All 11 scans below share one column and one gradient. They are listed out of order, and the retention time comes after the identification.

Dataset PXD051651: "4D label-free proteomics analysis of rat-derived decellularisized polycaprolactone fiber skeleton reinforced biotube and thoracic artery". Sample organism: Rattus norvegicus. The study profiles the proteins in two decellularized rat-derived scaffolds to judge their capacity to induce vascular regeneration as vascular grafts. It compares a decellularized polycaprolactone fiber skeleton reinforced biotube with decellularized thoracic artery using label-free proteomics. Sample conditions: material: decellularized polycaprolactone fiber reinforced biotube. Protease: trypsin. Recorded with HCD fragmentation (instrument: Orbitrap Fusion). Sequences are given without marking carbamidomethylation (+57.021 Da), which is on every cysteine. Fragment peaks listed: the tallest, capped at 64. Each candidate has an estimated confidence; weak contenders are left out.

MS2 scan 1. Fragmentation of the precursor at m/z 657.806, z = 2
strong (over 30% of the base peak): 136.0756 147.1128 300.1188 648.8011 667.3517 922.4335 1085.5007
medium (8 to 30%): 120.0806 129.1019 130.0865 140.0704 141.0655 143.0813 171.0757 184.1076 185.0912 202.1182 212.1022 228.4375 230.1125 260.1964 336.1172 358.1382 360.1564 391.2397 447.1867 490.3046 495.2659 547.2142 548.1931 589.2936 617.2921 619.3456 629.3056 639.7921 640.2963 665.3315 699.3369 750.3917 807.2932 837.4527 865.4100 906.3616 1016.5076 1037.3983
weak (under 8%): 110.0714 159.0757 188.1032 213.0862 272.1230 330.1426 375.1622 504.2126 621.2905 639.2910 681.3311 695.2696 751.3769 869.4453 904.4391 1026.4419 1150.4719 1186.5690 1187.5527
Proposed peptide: QTYGDMEVMLK (prob. 0.99)
Annotated peaks: y1-H2O (129.1019); y1-NH3 (130.0865); immonium Y (136.0756); y1 (147.1128); a2 (202.1182); b2-H2O (212.1022); b2-NH3 (213.0862); b2 (230.1125); y2 (260.1964); internal YGD (336.1172); internal MEV (360.1564); b3-H2O (375.1622); y3 (391.2397); y4 (490.3046); b5-H2O (547.2142); b5-NH3 (548.1931); y5 (619.3456); prec-H2O^2 (648.8011); y6 (750.3917); b7-H2O (807.2932); y7 (865.4100); y8-H2O (904.4391); b8-H2O (906.3616); y8 (922.4335); b9-H2O (1037.3983); y9 (1085.5007); b10-H2O (1150.4719)
Retention time: 51.3 min

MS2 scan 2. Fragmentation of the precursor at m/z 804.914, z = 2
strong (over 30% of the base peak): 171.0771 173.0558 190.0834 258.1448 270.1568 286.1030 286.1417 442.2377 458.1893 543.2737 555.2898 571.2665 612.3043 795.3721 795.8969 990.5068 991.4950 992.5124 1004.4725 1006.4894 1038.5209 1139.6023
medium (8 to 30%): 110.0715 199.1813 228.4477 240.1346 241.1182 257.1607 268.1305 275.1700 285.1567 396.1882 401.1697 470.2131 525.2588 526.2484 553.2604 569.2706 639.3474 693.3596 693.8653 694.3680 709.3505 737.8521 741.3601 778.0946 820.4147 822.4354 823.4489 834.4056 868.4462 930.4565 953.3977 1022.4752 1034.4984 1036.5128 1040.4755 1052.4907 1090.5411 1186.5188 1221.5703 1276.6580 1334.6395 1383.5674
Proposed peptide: GFQHTGIYSVMIQK (prob. 0.99)
Annotated peaks: immonium H (110.0715); y2-H2O (257.1607); y2-NH3 (258.1448); y2 (275.1700); b4 (470.2131); b5-H2O (553.2604); b5 (571.2665); y12-H2O^2 (693.8653); y12-NH3^2 (694.3680); b7 (741.3601); prec-H2O^2 (795.8969); y7 (868.4462); b10 (1090.5411); y10 (1139.6023); b11 (1221.5703); y11 (1276.6580); b12 (1334.6395)
Retention time: 47.4 min

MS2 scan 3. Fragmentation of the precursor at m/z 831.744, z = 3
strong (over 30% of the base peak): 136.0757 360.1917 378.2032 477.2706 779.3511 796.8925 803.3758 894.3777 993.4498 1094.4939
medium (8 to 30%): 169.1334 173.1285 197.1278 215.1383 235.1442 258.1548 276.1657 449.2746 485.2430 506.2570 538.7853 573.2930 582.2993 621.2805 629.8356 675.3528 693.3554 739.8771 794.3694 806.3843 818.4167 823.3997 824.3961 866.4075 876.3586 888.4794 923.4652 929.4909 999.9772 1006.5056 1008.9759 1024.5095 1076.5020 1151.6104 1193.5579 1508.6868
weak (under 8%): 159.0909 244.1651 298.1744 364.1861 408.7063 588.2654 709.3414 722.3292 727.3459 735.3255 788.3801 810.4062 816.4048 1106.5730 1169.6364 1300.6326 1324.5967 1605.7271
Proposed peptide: ITYVPVTGGPPSMVTVDGTDTETR (prob. 0.99)
Annotated peaks: immonium Y (136.0757); b2-H2O (197.1278); b2 (215.1383); y2-H2O (258.1548); y2 (276.1657); internal PVT (298.1744); b3-H2O (360.1917); internal TYV (364.1861); b3 (378.2032); a4 (449.2746); b4 (477.2706); y4 (506.2570); y5 (621.2805); y6 (722.3292); y7 (779.3511); y15-H2O^2 (794.3694); y15^2 (803.3758); y8-H2O (876.3586); b9 (888.4794); y8 (894.3777); y9 (993.4498); y20-H2O^2 (999.9772); y20^2 (1008.9759); y10 (1094.4939); b12-H2O (1151.6104); y11 (1193.5579); y12 (1324.5967); y14 (1508.6868); y15 (1605.7271)
Retention time: 72.6 min

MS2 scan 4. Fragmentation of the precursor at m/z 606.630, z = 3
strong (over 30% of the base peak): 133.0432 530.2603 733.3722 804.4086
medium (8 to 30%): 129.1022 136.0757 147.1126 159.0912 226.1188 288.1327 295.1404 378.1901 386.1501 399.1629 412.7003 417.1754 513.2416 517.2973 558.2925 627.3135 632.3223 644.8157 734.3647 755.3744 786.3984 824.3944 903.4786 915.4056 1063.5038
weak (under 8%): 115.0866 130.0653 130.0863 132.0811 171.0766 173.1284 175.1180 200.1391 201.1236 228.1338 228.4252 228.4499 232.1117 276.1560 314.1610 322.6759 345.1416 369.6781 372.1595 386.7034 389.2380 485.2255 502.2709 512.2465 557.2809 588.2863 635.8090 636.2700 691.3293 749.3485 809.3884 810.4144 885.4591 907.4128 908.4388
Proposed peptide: WTELPQCVATDQLEK (prob. 0.99)
Annotated peaks: y1-H2O (129.1022); y1-NH3 (130.0863); immonium C(cam) (133.0432); y1 (147.1126); immonium W (159.0912); internal PQ (226.1188); y2 (276.1560); b2 (288.1327); internal TDQ (345.1416); internal PQC (386.1501); y3 (389.2380); b3-H2O (399.1629); b3 (417.1754); b4-H2O (512.2465); y4 (517.2973); b4 (530.2603); b5 (627.3135); y5 (632.3223); y11-H2O^2 (635.8090); y11^2 (644.8157); y6 (733.3722); b6 (755.3744); y7-H2O (786.3984); y7 (804.4086); y8-H2O (885.4591); y8 (903.4786); b7 (915.4056); y9 (1063.5038)
Retention time: 58.7 min

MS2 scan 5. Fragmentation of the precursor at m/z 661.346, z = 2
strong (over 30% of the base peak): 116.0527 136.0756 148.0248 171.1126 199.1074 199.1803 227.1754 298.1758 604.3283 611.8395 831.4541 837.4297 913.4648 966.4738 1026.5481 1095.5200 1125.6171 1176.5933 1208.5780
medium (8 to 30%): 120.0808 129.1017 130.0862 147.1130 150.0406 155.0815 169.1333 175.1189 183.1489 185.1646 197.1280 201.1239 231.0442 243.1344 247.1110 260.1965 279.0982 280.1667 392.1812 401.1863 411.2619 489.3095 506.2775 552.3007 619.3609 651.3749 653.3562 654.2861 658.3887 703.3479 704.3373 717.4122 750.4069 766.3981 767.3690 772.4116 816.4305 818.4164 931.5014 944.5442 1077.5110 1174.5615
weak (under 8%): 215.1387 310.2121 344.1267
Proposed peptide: LLEESMLSLMR (prob. 0.99)
Annotated peaks: y1 (175.1189); a2 (199.1803); b2 (227.1754); y4 (506.2775); y5 (619.3609); y6 (750.4069); b7 (816.4305); y7 (837.4297); y8 (966.4738); y9-H2O (1077.5110); y9 (1095.5200)
Retention time: 79.7 min

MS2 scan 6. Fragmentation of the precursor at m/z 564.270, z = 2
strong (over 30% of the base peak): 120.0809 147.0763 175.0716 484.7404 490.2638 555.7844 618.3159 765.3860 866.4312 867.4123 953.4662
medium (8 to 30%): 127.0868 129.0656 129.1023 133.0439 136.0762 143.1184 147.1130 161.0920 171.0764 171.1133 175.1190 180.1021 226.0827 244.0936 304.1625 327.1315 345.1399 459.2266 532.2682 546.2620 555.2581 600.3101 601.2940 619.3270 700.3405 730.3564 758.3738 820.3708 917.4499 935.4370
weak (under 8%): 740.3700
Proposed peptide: SSSTFQSVER (prob. 0.99)
Annotated peaks: immonium F (120.0809); a2 (147.0763); b2 (175.0716); y1 (175.1190); b3-H2O (244.0936); y2 (304.1625); b4-H2O (345.1399); y4 (490.2638); prec-H2O^2 (555.2581); y5-H2O (600.3101); y5-NH3 (601.2940); y5 (618.3159); y6 (765.3860); y7 (866.4312); y8 (953.4662)
Retention time: 11.4 min

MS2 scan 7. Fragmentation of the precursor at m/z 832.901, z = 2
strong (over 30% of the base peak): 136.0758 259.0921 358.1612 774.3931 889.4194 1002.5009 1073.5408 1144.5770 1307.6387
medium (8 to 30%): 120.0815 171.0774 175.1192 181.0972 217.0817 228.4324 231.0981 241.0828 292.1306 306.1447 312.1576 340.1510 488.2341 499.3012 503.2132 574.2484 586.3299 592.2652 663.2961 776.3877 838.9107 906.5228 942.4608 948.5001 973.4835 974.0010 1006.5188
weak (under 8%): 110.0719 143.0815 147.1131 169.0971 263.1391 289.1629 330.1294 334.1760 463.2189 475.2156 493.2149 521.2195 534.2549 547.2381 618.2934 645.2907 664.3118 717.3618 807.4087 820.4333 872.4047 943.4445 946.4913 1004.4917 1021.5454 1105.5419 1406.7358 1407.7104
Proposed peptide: EEVYAAIDGMSPINR (prob. 0.99)
Annotated peaks: immonium Y (136.0758); internal AA (143.0815); y1 (175.1192); a2 (231.0981); b2-H2O (241.0828); b2 (259.0921); internal VY (263.1391); y2 (289.1629); internal YAA (306.1447); internal VYA (334.1760); b3-H2O (340.1510); b3 (358.1612); internal EVYA (463.2189); y4 (499.3012); b4-H2O (503.2132); b4 (521.2195); b5-H2O (574.2484); y5 (586.3299); b5 (592.2652); b6-H2O (645.2907); b6 (663.2961); y6 (717.3618); y7 (774.3931); b7 (776.3877); y8-NH3 (872.4047); y8 (889.4194); y9 (1002.5009); y10 (1073.5408); y11 (1144.5770); y12 (1307.6387)
Retention time: 64.9 min

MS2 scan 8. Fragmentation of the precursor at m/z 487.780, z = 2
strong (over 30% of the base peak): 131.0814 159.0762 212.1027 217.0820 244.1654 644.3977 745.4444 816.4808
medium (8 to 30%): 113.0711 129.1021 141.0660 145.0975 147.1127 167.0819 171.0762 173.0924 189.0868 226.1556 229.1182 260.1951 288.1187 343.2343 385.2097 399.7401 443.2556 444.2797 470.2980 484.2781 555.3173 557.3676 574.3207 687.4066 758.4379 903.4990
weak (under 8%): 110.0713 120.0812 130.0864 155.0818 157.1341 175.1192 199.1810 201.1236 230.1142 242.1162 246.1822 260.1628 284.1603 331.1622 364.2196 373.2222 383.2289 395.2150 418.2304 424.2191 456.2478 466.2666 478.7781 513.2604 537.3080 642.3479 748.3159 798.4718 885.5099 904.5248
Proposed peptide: ASATSLTVPK (prob. 0.99)
Annotated peaks: y1-H2O (129.1021); y1-NH3 (130.0864); a2 (131.0814); b2-H2O (141.0660); internal AT-CO (145.0975); y1 (147.1127); internal AT-H2O (155.0818); b2 (159.0762); internal TS-H2O (171.0762); internal AT (173.0924); internal TS (189.0868); internal SL (201.1236); b3-H2O (212.1027); y2-H2O (226.1556); b3 (230.1142); y2 (244.1654); b4 (331.1622); y3 (343.2343); y7-H2O^2 (364.2196); y7^2 (373.2222); y8-H2O^2 (399.7401); y9-H2O^2 (443.2556); y4 (444.2797); prec-H2O^2 (478.7781); b6-H2O (513.2604); y5 (557.3676); y6 (644.3977); y7 (745.4444); y8-H2O (798.4718); y8 (816.4808); y9-H2O (885.5099)
Retention time: 20.2 min

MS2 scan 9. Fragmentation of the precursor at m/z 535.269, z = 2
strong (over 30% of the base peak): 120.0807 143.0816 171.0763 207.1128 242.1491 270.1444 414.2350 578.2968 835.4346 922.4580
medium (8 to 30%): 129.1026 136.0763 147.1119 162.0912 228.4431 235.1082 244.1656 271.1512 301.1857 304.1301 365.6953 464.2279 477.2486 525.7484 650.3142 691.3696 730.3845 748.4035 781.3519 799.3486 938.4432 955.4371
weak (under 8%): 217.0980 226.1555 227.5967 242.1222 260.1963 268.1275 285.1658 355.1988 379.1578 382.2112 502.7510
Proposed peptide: FSSGITGCLK (prob. 0.99)
Annotated peaks: immonium F (120.0807); y1-H2O (129.1026); y1 (147.1119); a2 (207.1128); b2-H2O (217.0980); b2 (235.1082); y2 (260.1963); b3-H2O (304.1301); y7-H2O^2 (365.6953); b4 (379.1578); y4 (477.2486); y5 (578.2968); b7 (650.3142); y6 (691.3696); y7-H2O (730.3845); y7 (748.4035); y8 (835.4346); y9 (922.4580)
Retention time: 30.0 min

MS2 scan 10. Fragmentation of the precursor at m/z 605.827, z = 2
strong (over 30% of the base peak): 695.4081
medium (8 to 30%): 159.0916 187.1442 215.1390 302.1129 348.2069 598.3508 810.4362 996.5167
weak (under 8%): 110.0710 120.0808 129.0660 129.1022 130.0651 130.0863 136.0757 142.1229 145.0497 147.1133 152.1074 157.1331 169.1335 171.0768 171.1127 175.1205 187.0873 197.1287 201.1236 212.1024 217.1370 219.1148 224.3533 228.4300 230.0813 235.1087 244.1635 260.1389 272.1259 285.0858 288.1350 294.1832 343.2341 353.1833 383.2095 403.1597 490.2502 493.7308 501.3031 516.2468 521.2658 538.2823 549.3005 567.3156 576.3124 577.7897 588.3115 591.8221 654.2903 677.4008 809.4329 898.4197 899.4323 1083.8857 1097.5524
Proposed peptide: ITWDPPSAPVK (prob. 0.99)
Annotated peaks: y1-H2O (129.1022); y1-NH3 (130.0863); y1 (147.1133); immonium W (159.0916); a2 (187.1442); b2-H2O (197.1287); b2 (215.1390); internal TW-CO (260.1389); internal TW (288.1350); internal WD (302.1129); y3 (343.2341); y7^2 (348.2069); internal PPSA (353.1833); b3-H2O (383.2095); internal TWD (403.1597); y9-NH3^2 (490.2502); y5 (501.3031); b4 (516.2468); internal PPSAPV (549.3005); y6 (598.3508); y7-H2O (677.4008); y7 (695.4081); y8 (810.4362); y9 (996.5167); y10 (1097.5524)
Retention time: 50.7 min

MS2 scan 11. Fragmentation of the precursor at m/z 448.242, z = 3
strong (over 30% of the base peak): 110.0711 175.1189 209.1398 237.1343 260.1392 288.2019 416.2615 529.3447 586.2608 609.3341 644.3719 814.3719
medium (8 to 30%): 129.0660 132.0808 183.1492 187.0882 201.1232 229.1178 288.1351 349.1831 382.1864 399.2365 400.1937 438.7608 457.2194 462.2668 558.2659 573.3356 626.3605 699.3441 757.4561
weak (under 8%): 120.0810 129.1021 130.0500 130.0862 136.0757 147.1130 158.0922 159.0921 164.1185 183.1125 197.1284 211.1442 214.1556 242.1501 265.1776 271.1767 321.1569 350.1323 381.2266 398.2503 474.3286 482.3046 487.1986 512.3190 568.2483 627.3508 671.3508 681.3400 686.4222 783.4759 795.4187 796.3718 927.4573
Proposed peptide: HVYGELDLQIR (prob. 0.99)
Annotated peaks: immonium H (110.0711); immonium Y (136.0757); y1-NH3 (158.0922); y1 (175.1189); internal LD-CO (201.1232); a2 (209.1398); internal LQ-CO (214.1556); internal LD (229.1178); b2 (237.1343); internal LQ (242.1501); y4^2 (265.1776); y2-NH3 (271.1767); y2 (288.2019); internal YGE (350.1323); b3-H2O (382.1864); y3-H2O (398.2503); y3-NH3 (399.2365); b3 (400.1937); y3 (416.2615); b4 (457.2194); y4-NH3 (512.3190); y4 (529.3447); a5 (558.2659); b5-H2O (568.2483); b5 (586.2608); y5-H2O (626.3605); y5-NH3 (627.3508); y5 (644.3719); a6 (671.3508); b6-H2O (681.3400); b6 (699.3441); y6 (757.4561); b7 (814.3719); b8 (927.4573)
Retention time: 50.5 min